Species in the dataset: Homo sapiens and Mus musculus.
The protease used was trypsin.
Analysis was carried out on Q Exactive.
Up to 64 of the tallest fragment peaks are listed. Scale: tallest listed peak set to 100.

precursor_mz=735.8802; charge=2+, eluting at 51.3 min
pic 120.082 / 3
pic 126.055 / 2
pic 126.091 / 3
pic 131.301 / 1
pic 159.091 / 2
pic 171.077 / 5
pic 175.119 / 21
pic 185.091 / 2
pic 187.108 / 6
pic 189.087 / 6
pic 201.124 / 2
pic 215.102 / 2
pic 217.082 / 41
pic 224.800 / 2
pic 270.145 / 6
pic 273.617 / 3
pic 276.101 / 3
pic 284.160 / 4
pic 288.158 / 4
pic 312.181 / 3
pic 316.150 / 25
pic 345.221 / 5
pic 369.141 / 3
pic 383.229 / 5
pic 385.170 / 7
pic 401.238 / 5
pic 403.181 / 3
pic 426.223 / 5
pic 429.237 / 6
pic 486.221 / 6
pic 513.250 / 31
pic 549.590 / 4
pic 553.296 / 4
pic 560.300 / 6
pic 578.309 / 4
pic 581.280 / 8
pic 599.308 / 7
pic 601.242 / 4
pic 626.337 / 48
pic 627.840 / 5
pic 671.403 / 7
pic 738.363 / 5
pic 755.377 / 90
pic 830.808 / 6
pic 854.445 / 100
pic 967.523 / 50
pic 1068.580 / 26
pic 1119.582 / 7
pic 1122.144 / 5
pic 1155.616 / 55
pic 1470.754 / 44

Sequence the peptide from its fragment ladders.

The 2+ precursor ion, m/z 735.8802, has neutral mass 1469.746 Da.

Series: y; read from: C-terminus; start: water plus a proton (19.018):
y1 175.119: +156.101 = R
y2 312.181: +137.062 = H
y3 426.223: +114.042 = N
y4 513.250: +87.027 = S
y5 626.337: +113.087 = L/I
y6 755.377: +129.040 = E
y7 854.445: +99.068 = V
y8 967.523: +113.078 = L/I
y9 1068.580: +101.057 = T
y10 1155.616: +87.036 = S
Last y ion to MH+: 315.14 = possibly E + W (order not shown)

For the b series, read from the N-terminus and start from a proton (1.007):
b2 217.082: +216.075 = possibly D + T, or E + S (order not shown)
b3 316.150: +99.068 = V
b4 403.181: +87.031 = S

These steps get as far as [216.075]VSTLVELSNHR, leaving the gaps open. L = Leu or Ile.

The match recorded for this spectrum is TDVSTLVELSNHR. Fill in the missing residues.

- TD: calculated 216.075, observed 216.075
Its calculated mass is 1469.747 Da, and the precursor gives 1469.746.

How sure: confident, 99%
Marked peaks:
y1: 175.119
internal VS: 187.108
a2: 189.087
internal LS: 201.124
internal DV: 215.102
b2: 217.082
a3: 288.158
y2: 312.181
b3: 316.150
b4-H2O: 385.170
internal VSTL: 401.238
b4: 403.181
y3: 426.223
internal VELS: 429.237
b5-H2O: 486.221
y4: 513.250
y10++: 578.309
b6-H2O: 599.308
y5: 626.337
y11++: 627.840
y6-NH3: 738.363
y6: 755.377
y7: 854.445
y8: 967.523
y9: 1068.580
y10: 1155.616
precursor: 1470.754